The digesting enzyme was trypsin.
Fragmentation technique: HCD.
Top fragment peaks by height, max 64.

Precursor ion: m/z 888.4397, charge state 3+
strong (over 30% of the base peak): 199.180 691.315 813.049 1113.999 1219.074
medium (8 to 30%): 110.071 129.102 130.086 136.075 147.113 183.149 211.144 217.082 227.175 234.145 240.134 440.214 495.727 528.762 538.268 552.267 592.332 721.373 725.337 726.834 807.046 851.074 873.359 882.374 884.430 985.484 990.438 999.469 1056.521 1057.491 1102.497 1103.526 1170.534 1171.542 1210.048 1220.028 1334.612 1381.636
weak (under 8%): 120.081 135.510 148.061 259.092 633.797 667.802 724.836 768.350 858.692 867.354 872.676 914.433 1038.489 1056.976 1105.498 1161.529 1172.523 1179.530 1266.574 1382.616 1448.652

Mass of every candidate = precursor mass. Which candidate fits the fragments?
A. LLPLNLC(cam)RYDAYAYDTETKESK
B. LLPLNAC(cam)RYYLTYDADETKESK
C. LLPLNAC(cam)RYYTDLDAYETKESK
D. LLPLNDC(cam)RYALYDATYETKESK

Option D, LLPLNDC(cam)RYALYDATYETKESK. For the b and y ions, the match counts are 12 for A, 9 for B, 10 for C and 17 for D.

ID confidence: 0.99
Peak labels: 129.102 = y1-H2O; 130.086 = y1-NH3; 136.075 = immonium Y; 147.113 = y1; 183.149 = internal LP-CO; 199.180 = a2; 211.144 = internal LP; 217.082 = internal ES; 227.175 = b2; 234.145 = y2; 440.214 = internal PLND; 528.762 = y9^2+; 592.332 = y5; 667.802 = y11^2+; 721.373 = y6; 813.049 = y20^3+; 884.430 = y7; 985.484 = y8; 999.469 = y16^2+; 1056.521 = y9; 1056.976 = y17^2+; 1105.498 = y18-NH3^2+; 1113.999 = y18^2+; 1161.529 = y19-H2O^2+; 1170.534 = y19^2+; 1171.542 = y10; 1210.048 = y20-H2O^2+; 1219.074 = y20^2+; 1334.612 = y11